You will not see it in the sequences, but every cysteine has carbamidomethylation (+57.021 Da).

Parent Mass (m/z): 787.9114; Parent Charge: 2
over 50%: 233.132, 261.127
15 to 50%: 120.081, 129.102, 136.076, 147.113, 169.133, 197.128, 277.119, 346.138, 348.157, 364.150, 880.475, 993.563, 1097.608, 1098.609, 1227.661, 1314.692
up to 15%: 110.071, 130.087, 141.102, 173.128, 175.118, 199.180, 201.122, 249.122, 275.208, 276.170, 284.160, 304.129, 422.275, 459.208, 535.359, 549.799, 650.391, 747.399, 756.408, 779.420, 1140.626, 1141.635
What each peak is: 147.11 [y1] | 275.21 [y2] | 422.28 [y3] | 535.36 [y4] | 650.39 [y5] | 880.48 [y7] | 993.56 [y8] | 1140.63 [y9] | 1227.66 [y10] | 1314.69 [y11] | 261.13 [b2] | 348.16 [b3] | 129.10 [y1-H2O] | 130.09 [y1-NH3] | 197.13 [b2-CH4SO] | 284.16 [b3-CH4SO] | 233.13 [a2] | 173.13 [internal LS-CO] | 201.12 [internal LS] | 276.17 [internal FK] | 459.21 [internal LTED] | 120.08 [immonium F] | 1141.64 [y9 M+1]
Match: M(+15.99)LSSFLTEDLFKK 99%
Theoretical neutral mass: 1573.8062 Da; Share of listed intensity explained: 69%; Bond coverage: 10 of 12; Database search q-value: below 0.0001; From protein: Aminopeptidase N (Anpep, P97449)

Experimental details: The biological material was derived from Mus musculus. Recorded for this sample: genotype: wild type; material: intestine; extract: integral membrane fraction (carbonate-extracted); time: adult. Protein digestion was performed with trypsin.